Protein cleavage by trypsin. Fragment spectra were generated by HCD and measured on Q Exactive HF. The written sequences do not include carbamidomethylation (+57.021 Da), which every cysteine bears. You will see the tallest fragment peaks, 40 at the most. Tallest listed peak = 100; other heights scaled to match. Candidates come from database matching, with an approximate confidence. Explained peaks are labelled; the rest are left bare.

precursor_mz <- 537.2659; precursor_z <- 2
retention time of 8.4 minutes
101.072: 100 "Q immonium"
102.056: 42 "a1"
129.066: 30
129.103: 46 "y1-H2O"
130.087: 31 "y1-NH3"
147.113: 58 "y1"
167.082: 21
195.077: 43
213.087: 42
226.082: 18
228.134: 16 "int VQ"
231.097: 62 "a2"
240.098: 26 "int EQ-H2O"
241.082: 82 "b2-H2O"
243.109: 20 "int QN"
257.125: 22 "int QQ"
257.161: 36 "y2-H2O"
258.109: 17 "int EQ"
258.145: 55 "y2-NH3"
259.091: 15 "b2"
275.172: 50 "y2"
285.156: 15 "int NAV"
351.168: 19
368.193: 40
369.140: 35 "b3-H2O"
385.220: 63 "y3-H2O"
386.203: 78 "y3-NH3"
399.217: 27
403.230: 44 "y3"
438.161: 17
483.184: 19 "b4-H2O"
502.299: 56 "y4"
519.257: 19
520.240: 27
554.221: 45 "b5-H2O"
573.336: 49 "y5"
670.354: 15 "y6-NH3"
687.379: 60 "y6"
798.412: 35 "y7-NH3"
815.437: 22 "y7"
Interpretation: EEQNAVQQK (near certain)
Mods: none
Elemental formula: C43H72N14O18
Intensity explained: 80%
Backbone bonds with an ion: 7 of 8
Measured neutral mass: 1072.517 Da